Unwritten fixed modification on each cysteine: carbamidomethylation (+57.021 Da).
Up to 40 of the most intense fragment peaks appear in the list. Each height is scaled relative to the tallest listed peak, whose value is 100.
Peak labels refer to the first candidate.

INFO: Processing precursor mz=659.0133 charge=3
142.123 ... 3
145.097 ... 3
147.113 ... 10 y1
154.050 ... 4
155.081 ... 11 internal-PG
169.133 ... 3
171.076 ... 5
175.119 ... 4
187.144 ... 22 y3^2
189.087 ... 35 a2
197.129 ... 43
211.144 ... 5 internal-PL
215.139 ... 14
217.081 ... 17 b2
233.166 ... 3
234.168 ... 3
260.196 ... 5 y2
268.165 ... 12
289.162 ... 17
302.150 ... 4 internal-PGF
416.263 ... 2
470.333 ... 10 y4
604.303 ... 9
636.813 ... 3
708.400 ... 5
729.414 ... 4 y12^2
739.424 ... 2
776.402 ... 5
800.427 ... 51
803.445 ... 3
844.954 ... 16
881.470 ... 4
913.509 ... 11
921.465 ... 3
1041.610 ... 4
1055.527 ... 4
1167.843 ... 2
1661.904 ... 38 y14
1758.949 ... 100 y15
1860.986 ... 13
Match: SEPGFTWERTDKAPLLK
Confidence: 0.90
Molecular formula: C90H139N23O27
Bonds covered: 7 of 16
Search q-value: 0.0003
Protein: Methionine adenosyltransferase (metK, A0A060HM19)
Protein positions: 364-380
Organism: Nitrososphaera viennensis
Residues the ladder does not order: S1-E2, G4-F5, T6-A13

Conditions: The material is from Nitrososphaera viennensis EN76. Conditions of this sample: strain: EN76; material: cells; treatment: copper limitation (TETA chelator); time: 13 days; extract: TRIzol protein extract. The protease used was trypsin. Data were collected on Q Exactive Plus. Fragment m/z values are singly charged equivalents where a charge could be assigned, and as recorded otherwise.